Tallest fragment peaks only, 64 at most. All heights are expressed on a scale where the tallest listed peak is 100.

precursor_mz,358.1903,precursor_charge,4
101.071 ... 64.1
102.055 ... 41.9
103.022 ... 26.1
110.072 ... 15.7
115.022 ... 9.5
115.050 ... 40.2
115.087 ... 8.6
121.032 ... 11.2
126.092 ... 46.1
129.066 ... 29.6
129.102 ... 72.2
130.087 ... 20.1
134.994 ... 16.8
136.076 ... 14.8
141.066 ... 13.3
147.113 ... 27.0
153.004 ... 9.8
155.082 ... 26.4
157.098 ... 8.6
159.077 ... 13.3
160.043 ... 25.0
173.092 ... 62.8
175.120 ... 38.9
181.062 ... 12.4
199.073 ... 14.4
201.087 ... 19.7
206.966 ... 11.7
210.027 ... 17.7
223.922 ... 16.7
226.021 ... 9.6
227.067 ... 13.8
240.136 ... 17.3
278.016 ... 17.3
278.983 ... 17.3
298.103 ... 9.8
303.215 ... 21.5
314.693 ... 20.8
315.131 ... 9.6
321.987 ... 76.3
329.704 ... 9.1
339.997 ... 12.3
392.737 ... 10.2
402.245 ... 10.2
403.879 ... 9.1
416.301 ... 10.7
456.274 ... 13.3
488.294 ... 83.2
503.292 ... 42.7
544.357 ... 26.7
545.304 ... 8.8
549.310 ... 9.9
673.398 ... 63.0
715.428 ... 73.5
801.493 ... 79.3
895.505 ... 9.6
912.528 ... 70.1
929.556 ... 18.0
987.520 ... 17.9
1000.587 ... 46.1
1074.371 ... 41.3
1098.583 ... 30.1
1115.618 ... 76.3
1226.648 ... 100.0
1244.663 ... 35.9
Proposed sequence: GGAEDAQKEQIRK
Posterior probability: 99%
Competing matches: none close
Elemental formula: C58H100N20O22; Error: -0.0 ppm; Bond coverage: 11 of 12
Ion assignments:
ion	m/z
y1+ +K	147.113
y2+ +R	303.215
y3+ +I	416.301
y4+ +Q	544.357
y5+ +E	673.398
y6+ +K	801.493
y7+ +Q	929.556
y8+ +A	1000.587
y9+ +D	1115.618
y10+ +E	1244.663
b2+ +GG	115.050
b4+ +AE	315.131
y1-H2O+	129.102
y1-NH3+	130.087
y6-NH3++	392.737
y7-NH3+	912.528
y7-H2O++	456.274
y9-NH3+	1098.583
y9-H2O++	549.310
y10-H2O+	1226.648
Q immonium	101.071
E immonium	102.055

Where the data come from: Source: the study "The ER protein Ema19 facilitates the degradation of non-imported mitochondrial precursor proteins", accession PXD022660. Organisms in this study: Chlamydomonas reinhardtii and Saccharomyces cerevisiae. The sample: material: cell lysate; medium: full medium with 2% glucose; extract: GFP-Trap co-immunoprecipitation, on-bead tryptic digest. For digestion, trypsin was used. For these measurements the instrument was Q Exactive HF. Fragment m/z values are singly charged equivalents where a charge could be assigned, and as recorded otherwise.